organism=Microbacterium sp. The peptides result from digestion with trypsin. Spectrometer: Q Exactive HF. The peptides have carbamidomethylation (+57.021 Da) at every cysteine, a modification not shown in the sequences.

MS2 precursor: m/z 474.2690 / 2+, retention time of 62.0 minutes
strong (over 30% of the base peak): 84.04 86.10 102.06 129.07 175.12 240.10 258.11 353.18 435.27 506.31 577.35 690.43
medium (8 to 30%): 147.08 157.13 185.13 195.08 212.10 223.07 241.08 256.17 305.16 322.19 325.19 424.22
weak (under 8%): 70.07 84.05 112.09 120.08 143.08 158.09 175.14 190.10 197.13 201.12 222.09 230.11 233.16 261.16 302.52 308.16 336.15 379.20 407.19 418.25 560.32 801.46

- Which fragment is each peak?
  175.12 (y1 +R) | 322.19 (y2 +F) | 435.27 (y3 +L) | 506.31 (y4 +A) | 577.35 (y5 +A) | 690.43 (y6 +L) | 258.11 (b2 +EQ) | 158.09 (y1-NH3) | 305.16 (y2-NH3) | 418.25 (y3-NH3) | 560.32 (y5-NH3) | 801.46 (y7-NH3) | 240.10 (b2-H2O) | 241.08 (b2-NH3) | 353.18 (b3-H2O) | 424.22 (b4-H2O) | 102.06 (a1) | 230.11 (a2) | 143.08 (internal-AA) | 157.13 (internal-LA-CO) | 185.13 (internal-LA) | 233.16 (internal-LF-CO) | 256.17 (internal-LAA) | 261.16 (internal-LF) | 84.04 (immonium E-H2O) | 86.10 (immonium L/I) | 112.09 (immonium R-NH3) | 120.08 (immonium F)

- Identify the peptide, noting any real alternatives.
  1) EQLAALFR, 99%

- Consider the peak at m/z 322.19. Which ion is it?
  The peak at m/z 322.19 is y2: the last 2 residues (FR), charge 1+.

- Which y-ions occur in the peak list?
  y1, y2, y3, y4, y5 and y6.

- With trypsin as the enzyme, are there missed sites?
  No missed cleavages.

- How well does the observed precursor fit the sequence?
  -0.2 ppm, based on a calculated m/z of 474.2691.